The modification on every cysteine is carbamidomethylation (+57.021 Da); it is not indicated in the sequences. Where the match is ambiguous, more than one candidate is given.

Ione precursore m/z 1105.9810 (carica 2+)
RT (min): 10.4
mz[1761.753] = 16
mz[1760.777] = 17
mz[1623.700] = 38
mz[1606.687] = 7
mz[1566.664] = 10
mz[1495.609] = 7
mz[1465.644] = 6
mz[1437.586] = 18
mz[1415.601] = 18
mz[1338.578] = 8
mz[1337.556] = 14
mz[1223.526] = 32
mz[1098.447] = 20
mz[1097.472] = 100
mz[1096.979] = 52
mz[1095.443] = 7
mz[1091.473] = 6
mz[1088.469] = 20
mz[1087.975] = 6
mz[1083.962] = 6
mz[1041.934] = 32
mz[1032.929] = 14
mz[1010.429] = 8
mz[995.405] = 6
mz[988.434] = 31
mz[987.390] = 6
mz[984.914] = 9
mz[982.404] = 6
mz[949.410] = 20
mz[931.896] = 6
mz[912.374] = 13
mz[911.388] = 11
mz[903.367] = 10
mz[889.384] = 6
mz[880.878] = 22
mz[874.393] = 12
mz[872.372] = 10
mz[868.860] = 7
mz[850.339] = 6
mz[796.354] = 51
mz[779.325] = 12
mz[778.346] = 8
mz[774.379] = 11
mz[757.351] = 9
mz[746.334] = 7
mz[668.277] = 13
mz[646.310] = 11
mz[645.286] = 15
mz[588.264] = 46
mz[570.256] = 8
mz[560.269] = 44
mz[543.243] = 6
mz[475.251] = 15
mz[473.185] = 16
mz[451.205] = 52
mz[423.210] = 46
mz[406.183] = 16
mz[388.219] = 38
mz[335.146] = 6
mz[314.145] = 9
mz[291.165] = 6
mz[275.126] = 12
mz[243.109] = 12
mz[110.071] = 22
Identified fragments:
* 291.165 = y_3
* 388.219 = y_4
* 475.251 = y_5
* 646.310 = y_7
* 774.379 = y_8
* 911.388 = y_9
* 1223.526 = y_12
* 1337.556 = y_13
* 1465.644 = y_14
* 1566.664 = y_15
* 1623.700 = y_16
* 880.878 = y_17²⁺
* 949.410 = y_18²⁺
* 243.109 = b_3
* 314.145 = b_4
* 451.205 = b_5
* 588.264 = b_6
* 645.286 = b_7
* 746.334 = b_8
* 874.393 = b_9
* 988.434 = b_10
* 543.243 = b_11²⁺
* 1437.586 = b_14
* 868.860 = b_17²⁺
* 912.374 = b_18²⁺
* 1032.929 = b_21²⁺
* 757.351 = y_8-NH3
* 1606.687 = y_16-NH3
* 872.372 = y_17-NH3²⁺
* 570.256 = b_6-H2O
* 903.367 = b_18-H2O²⁺
* 995.405 = b_20-H2O²⁺
* 423.210 = a_5
* 560.269 = a_6
* 1096.979 = precursor-H2O²⁺
* 1097.472 = precursor-NH3²⁺
* 275.126 = int. HH
* 110.071 = H immonium
Proposed peptide: GGQAHHGTQNPSQDQGNSPSGK with a sodium ion in place of a proton (+21.982 Da) (unlocalised)
Confidence in the match: strong, 90%
Taxon: Homo sapiens

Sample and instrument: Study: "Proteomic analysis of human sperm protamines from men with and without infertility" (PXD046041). Organism(s): Homo sapiens. The sample: material: sperm; extract: acid-extracted protamines, gel bands of protamine 1 and 2. Proteolytic enzyme: trypsin. Spectra were acquired on Orbitrap Fusion Lumos.